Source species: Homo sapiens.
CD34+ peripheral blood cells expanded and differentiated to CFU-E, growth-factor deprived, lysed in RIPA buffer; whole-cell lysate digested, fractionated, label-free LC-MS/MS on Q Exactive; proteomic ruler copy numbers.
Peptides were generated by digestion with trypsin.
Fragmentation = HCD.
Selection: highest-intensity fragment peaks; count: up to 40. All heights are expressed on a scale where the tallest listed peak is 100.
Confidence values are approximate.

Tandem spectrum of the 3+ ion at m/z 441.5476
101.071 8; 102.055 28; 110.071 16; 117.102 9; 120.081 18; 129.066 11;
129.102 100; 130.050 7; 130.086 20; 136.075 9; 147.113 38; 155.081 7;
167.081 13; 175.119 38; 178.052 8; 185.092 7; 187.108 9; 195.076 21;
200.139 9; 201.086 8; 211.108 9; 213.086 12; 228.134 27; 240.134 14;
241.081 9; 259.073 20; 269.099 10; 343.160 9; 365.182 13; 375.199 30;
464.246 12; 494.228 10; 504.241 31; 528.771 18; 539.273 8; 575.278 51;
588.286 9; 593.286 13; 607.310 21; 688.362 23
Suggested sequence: M[Oxidation]TEEKLAEAER
Certainty: very high, 99%
Other contenders: none in contention
Monoisotopic mass: 1321.6184 Da
Matched intensity: 33%
Bond coverage: 5 of 10
From protein: DNA topoisomerase 2-alpha (TOP2A, P11388)
Taxon: Homo sapiens
Order taken from the database: M1-K5, A9-E10
Annotation:
* 575.278 = y5+
* 175.119 = y1+
* 504.241 = y4+
* 375.199 = y3+
* 102.055 = imm. E
* 688.362 = y6+
* 528.771 = y9-H2O++
* 464.246 = y8-H2O++
* 185.092 = b2-CH4SO+